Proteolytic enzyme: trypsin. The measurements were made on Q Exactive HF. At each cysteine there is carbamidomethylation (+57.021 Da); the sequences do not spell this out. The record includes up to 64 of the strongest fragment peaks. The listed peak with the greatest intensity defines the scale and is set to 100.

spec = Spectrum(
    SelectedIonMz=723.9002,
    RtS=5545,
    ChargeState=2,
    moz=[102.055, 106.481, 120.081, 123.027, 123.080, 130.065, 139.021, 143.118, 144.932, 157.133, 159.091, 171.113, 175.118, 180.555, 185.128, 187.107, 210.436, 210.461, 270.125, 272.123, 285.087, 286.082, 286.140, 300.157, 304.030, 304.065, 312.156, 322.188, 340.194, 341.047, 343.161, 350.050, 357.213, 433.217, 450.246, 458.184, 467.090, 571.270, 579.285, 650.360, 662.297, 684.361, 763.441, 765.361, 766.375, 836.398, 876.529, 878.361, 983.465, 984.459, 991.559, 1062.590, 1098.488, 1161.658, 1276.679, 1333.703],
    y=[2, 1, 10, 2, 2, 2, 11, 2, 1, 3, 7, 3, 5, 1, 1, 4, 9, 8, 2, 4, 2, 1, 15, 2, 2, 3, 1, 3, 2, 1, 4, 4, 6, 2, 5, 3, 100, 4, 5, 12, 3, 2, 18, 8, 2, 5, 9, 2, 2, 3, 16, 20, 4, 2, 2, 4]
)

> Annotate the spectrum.
mz,ion
175.118,y1 +R
322.188,y2 +F
450.246,y3 +Q
650.360,y5 +SI
763.441,y6 +L
876.529,y7 +I
991.559,y8 +D
1062.590,y9 +A
1161.658,y10 +V
1276.679,y11 +D
1333.703,y12 +G
171.113,b2 +IG
286.140,b3 +D
571.270,b6 +VAD
684.361,b7 +I
433.217,y3-NH3
143.118,a2
272.123,int. GDV
300.157,int. ADI
343.161,int. GDVA
120.081,Imm-F

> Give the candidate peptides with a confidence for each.
IGDVADILSIQFR, very strong

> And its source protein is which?
Aminopeptidase n, putative (TGME49_224460, S8EU57), residues 421 to 433.

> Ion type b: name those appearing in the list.
b2, b3, b6 and b7.

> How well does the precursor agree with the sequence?
The theoretical m/z is 723.9012, which gives an error of -1.4 ppm.